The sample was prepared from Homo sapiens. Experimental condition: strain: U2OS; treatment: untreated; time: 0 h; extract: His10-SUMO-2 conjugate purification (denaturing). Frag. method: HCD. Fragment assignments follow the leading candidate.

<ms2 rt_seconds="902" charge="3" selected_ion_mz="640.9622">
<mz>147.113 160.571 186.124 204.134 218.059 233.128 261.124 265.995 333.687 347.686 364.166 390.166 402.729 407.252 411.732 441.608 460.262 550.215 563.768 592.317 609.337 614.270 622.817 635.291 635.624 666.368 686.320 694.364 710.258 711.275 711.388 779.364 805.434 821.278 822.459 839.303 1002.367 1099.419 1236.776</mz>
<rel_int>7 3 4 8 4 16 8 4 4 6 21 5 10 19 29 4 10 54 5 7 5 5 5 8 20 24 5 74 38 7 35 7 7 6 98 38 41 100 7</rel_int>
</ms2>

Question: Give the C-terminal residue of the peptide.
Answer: Lysine, written K.

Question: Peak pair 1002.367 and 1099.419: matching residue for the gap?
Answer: Here the gap is 97.052, a match for proline (P) with its residue mass of 97.053.

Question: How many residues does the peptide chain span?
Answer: 16 residues in total.

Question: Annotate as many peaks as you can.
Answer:
147.113,y1
186.124,y2-H2O
204.134,y2
218.059,int C[Carbamidomethyl]G
233.128,int PY-CO
261.124,int PY
347.686,b6 2+
364.166,y3
390.166,int PYE
402.729,b7-H2O 2+
407.252,b3
411.732,b7 2+
460.262,b8 2+
550.215,y9 2+
635.291,precursor-NH3 3+
666.368,a6
686.320,b11 2+
694.364,b6
710.258,y6
779.364,b13 2+
805.434,b7-NH3
822.459,b7
839.303,y7
1002.367,y8
1099.419,y9

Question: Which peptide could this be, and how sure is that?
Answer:
1. RIHTGEKPYEC[Carbamidomethyl]GEC[Carbamidomethyl]GK	0.85

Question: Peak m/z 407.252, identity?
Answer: Identity of m/z 407.252: b3 - the first 3 residues (RIH), charge 1+.

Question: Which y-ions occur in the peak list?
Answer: y1, y2, y3, y6, y7, y8 and y9.

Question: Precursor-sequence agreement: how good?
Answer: The theoretical value, m/z 640.9612, yields a relative error of +1.5 ppm.